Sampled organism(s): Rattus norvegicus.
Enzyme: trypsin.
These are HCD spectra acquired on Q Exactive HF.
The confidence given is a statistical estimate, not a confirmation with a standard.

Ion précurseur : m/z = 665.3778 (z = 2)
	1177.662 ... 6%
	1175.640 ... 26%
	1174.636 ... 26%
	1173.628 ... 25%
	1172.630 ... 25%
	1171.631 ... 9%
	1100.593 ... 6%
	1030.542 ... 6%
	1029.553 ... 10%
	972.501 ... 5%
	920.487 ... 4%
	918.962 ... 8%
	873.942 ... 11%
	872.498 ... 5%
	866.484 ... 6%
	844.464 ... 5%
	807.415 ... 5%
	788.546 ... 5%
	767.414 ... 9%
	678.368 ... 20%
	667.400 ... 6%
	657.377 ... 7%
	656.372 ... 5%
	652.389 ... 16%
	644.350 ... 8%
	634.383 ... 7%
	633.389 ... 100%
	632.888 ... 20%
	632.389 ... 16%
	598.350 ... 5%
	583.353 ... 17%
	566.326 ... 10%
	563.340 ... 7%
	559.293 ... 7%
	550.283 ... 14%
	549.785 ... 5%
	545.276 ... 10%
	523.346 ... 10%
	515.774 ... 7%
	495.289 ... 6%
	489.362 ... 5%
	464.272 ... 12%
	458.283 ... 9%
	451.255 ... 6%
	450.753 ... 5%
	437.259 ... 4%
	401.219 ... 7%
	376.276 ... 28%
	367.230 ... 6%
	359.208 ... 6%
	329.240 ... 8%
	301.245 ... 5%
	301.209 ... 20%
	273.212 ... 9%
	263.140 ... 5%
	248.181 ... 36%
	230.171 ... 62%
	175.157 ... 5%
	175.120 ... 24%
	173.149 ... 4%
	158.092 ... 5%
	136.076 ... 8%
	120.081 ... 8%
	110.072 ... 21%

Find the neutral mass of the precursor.
1328.741 Da, obtained as 2 × (m/z − 1.00728).

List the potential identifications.
* [TMT6plex]-AYVDEFK[TMT6plex] 99%

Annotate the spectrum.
{"120.081": "imm(F)", "136.076": "imm(Y)", "230.171": "intact tag", "273.212": "a1", "301.209": "b1", "376.276": "y1", "464.272": "b2", "523.346": "y2", "563.340": "b3", "634.383": "y3-H2O", "652.389": "y3", "656.372": "precursor-H2O 2+", "678.368": "b4", "767.414": "y4", "807.415": "b5", "866.484": "y5", "1029.553": "y6"}

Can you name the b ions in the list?
b1, b2, b3, b4 and b5.